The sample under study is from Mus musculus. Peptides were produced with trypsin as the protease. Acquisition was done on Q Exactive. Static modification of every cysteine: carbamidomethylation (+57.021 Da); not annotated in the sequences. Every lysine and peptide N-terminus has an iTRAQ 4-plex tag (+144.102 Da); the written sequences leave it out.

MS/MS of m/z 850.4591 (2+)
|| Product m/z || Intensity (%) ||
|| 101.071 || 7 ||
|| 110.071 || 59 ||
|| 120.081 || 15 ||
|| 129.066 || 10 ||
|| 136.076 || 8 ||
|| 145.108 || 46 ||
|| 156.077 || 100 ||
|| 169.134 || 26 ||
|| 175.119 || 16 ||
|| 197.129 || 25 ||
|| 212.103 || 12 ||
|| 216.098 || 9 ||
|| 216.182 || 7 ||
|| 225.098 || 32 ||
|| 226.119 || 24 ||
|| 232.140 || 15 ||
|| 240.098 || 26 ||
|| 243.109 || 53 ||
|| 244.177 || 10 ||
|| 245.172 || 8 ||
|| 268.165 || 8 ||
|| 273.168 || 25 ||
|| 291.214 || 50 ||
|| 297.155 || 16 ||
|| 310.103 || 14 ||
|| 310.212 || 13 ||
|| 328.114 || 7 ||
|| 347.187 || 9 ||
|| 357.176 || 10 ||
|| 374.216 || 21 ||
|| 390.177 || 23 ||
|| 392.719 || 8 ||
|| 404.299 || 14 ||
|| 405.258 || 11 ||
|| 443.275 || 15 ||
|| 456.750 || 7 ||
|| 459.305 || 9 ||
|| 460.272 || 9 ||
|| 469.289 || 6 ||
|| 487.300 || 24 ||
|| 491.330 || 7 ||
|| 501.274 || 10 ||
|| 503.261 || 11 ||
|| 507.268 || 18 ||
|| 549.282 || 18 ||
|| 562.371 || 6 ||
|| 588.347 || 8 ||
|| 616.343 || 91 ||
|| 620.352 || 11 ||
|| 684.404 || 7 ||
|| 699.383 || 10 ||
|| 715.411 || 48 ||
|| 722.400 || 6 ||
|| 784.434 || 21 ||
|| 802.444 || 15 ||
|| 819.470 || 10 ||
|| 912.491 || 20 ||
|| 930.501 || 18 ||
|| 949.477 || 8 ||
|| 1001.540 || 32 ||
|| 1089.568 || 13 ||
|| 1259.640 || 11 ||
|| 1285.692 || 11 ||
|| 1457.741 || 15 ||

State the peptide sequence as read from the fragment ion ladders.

The neutral mass is 1698.904 Da for the 2+ precursor at m/z 850.4591.

y series, read from the C-terminus, beginning at water plus a proton (19.018):
y1 156.077: +137.059 = H
y2 243.109: +87.032 = S
y3 390.177: +147.068 = F
y4 503.261: +113.084 = L/I
y6 699.383: +196.122 = a gap (could be P + V, in either order)
Difference between MH+ and the last y ion: 1000.53 = an unresolved gap

We read the b series from the N-terminus, starting from a proton (1.007):
b1 273.168: +272.161 = Q with the terminal +144.10
b2 374.216: +101.048 = T
b3 487.300: +113.084 = L/I
b4 616.343: +129.043 = E
b5 715.411: +99.068 = V
b6 802.444: +87.033 = S
b7 930.501: +128.057 = Q
b8 1001.540: +71.039 = A

Reading, N- to C-terminus: QTLEVSQA[196.122]LFSH (unresolved stretches are given as masses). L = Leu or Ile.

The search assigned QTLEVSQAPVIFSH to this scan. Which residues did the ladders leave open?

- PV: calculated 196.121, observed 196.122
The whole peptide comes to 1698.906 Da, against 1698.904 measured.

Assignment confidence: firm, 99%
Peak identities:
* 156.077 = y1
* 243.109 = y2
* 390.177 = y3
* 503.261 = y4
* 699.383 = y6
* 273.168 = b1
* 374.216 = b2
* 487.300 = b3
* 616.343 = b4
* 715.411 = b5
* 802.444 = b6
* 930.501 = b7
* 1001.540 = b8
* 225.098 = y2-H2O
* 469.289 = b3-H2O
* 784.434 = b6-H2O
* 912.491 = b7-H2O
* 245.172 = a1
* 459.305 = a3
* 588.347 = a4
* 169.134 = internal PV-CO
* 197.129 = internal PV
* 216.098 = internal SQ
* 268.165 = internal APV
* 297.155 = internal QAP
* 310.212 = internal PVI
* 101.071 = Imm-Q
* 110.071 = Imm-H
* 120.081 = Imm-F
* 145.108 = cleaved tag